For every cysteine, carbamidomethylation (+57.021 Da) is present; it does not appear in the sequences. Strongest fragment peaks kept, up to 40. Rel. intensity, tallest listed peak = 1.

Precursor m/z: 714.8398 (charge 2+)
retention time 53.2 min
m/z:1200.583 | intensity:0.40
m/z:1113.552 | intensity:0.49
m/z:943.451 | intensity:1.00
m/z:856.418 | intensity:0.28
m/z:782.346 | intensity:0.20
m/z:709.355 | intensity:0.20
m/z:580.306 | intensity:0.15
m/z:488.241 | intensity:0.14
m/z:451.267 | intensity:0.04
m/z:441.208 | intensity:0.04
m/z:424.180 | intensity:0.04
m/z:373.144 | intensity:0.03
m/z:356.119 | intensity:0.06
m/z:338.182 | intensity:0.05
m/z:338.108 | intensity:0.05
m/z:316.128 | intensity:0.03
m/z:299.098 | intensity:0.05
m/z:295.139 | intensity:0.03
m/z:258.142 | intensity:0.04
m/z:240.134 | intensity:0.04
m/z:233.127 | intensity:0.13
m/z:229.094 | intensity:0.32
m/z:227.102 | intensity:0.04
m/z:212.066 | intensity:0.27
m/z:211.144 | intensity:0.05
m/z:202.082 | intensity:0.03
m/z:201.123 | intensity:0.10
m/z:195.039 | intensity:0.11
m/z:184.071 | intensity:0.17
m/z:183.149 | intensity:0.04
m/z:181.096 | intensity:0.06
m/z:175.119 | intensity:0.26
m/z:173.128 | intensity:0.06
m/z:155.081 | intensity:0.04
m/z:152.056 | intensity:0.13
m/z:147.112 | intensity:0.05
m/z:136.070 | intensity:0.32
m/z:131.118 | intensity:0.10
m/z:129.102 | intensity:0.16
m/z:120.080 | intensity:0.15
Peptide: NNSGLSFEELYR (confidence 0.99)
PTMs: none
Molecular formula: C62H93N17O22
Calculated mass: 1427.6681 Da
Error: -2.1 ppm
Matched intensity: 71%
Cleavages seen: 10 of 11
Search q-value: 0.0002
Protein match: Cullin-3 (CUL3, Q13618)
Protein positions: 48-59
Protein's organism: Homo sapiens
Peak identities:
943.451: y7
1113.552: y9
1200.583: y10
229.094: b2
856.418: y6
212.066: b2-NH3
175.119: y1
709.355: y5
184.071: internal NS-H2O
580.306: y4
120.080: imm. F
201.123: internal LS
356.119: b4-NH3
173.128: internal LS-CO
338.182: y2
299.098: b3-NH3
451.267: y3
258.142: internal SGL
240.134: internal SGL-H2O
373.144: b4
202.082: internal NS
316.128: b3

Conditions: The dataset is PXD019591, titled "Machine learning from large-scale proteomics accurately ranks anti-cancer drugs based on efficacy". The sample under study is from Homo sapiens. Protease for the digest: trypsin. Recorded on Q Exactive Plus.